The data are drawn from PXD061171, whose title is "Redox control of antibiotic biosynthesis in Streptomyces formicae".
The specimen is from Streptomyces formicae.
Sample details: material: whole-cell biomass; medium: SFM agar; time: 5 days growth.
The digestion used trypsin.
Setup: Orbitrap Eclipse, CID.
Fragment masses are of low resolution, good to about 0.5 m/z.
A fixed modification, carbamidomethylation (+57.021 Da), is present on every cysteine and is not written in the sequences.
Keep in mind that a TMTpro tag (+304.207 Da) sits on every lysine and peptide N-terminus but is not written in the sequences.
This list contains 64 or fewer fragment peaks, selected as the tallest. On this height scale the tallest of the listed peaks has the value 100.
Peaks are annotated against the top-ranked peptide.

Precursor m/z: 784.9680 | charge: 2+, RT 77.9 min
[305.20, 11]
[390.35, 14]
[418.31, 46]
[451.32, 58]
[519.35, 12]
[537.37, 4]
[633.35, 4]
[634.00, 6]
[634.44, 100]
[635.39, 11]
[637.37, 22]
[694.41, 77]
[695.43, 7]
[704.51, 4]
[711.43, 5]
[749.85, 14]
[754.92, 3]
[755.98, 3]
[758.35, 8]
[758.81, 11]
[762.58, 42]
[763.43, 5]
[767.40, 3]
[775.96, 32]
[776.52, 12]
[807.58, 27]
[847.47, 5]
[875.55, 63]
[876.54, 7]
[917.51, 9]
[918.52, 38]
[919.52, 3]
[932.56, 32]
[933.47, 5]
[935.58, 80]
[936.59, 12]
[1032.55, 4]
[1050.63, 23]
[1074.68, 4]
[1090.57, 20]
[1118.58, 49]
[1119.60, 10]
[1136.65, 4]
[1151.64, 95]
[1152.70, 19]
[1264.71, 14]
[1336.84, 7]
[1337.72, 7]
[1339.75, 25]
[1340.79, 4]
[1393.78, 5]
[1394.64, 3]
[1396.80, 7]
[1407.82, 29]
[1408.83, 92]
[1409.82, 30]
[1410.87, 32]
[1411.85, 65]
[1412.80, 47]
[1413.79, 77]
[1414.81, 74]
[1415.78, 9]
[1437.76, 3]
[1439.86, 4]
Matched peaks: 451.32 [y1]; 637.37 [y2]; 694.41 [y3]; 807.58 [y4]; 935.58 [y5]; 1050.63 [y6]; 1151.64 [y7]; 418.31 [b1]; 519.35 [b2]; 634.44 [b3]; 762.58 [b4]; 875.55 [b5]; 932.56 [b6]; 1118.58 [b7]; 1032.55 [y6-H2O]; 390.35 [a1]; 847.47 [a5]; 1090.57 [a7]; 775.96 [parent-H2O^2]; 635.39 [b3+i]; 695.43 [y3+i]; 763.43 [b4+i]; 876.54 [b5+i]; 933.47 [b6+i]; 936.59 [y5+i]; 1119.60 [b7+i]; 1152.70 [y7+i]
Candidates:
#1 ITDQLGWK	99%
Chemical formula: C60[13C]14H119N13[15N]4O19; Precursor mass error: -0.3 ppm; Matched intensity: 56%; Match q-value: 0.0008; From protein: UDP-glucose 4-epimerase (KY5_0697c, A0A291Q2J6); Position in protein: 291-298; Observed mass: 1567.921 Da; Residues whose order the peaks leave open: none